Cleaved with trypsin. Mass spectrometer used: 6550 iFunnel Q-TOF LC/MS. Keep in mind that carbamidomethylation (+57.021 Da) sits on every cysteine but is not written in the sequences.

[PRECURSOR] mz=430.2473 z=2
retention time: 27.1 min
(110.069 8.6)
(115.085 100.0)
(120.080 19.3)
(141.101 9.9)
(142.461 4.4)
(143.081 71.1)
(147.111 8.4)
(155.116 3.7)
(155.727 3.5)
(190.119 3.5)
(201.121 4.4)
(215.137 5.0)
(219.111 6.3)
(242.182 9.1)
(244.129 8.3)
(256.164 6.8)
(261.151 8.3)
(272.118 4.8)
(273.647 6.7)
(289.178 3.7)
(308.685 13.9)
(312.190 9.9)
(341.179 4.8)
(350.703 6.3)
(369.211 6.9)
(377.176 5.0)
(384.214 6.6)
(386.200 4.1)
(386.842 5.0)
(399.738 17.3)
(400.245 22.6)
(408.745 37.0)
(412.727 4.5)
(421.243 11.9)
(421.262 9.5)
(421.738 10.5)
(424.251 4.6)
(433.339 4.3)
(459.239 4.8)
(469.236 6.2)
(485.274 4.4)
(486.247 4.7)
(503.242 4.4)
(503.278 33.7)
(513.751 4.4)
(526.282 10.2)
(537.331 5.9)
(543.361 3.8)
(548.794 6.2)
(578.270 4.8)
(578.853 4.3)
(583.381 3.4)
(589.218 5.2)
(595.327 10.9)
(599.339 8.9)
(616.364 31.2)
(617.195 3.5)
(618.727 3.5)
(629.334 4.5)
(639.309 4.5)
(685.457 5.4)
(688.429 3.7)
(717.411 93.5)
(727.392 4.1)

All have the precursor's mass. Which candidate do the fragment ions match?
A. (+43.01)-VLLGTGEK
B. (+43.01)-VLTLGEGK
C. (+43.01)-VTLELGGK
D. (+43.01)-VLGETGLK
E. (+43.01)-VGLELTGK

(C)
How many b and y ions does each candidate match? 4 for A, 5 for B, 10 for C, 4 for D and 3 for E.

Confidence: 85%
Ions assigned: 115.085 is a1, 143.081 is b1, 147.111 is y1, 215.137 is int TL, 244.129 is b2, 261.151 is y3, 308.685 is y6 2+, 350.703 is y7-NH3 2+, 421.243 is precursor-H2O 2+, 421.738 is precursor-NH3 2+, 485.274 is y5-H2O, 486.247 is b4, 503.278 is y5, 599.339 is b5, 616.364 is y6, 717.411 is y7